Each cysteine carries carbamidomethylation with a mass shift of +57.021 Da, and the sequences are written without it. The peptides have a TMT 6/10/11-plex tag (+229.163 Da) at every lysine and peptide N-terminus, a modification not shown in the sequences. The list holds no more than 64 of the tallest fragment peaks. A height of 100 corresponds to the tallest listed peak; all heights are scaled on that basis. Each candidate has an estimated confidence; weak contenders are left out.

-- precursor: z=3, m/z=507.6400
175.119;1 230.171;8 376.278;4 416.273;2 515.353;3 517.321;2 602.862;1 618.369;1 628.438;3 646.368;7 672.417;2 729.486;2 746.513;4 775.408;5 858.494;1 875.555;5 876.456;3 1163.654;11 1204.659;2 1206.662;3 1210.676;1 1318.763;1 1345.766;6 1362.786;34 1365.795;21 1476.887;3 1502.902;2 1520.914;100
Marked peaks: {"376.278": "y1", "746.513": "y4", "875.555": "y5", "602.862": "y8²⁺", "416.273": "b2", "517.321": "b3", "646.368": "b4", "775.408": "b5", "876.456": "b6", "515.353": "y2-NH3", "628.438": "y3-NH3", "729.486": "y4-NH3", "618.369": "a4", "1520.914": "parent", "230.171": "whole tag"}
Sequences that fit:
- SVTEETLRK: near certain
Modified residues: only the fixed ones | Share of listed intensity explained: 63% | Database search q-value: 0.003 | Protein: Carbamoyl-phosphate synthase [ammonia], mitochondrial (Cps1, Q8C196) | Protein positions: 898-906 | Organism: Mus musculus | Precursor neutral mass: 1519.898 Da | Order not fixed by the main ion series: L7-R8

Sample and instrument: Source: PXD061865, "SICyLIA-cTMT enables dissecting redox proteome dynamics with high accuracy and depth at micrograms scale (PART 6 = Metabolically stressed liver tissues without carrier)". organism=Mus musculus. Experimental condition: strain: C57BL/6J background; material: liver; tmt channels: wild type and ob/ob mouse livers. The enzyme used for digestion was trypsin. Acquired on Orbitrap Fusion Lumos. Multiply charged fragments may be listed at their singly charged m/z, since the data were charge-deconvoluted.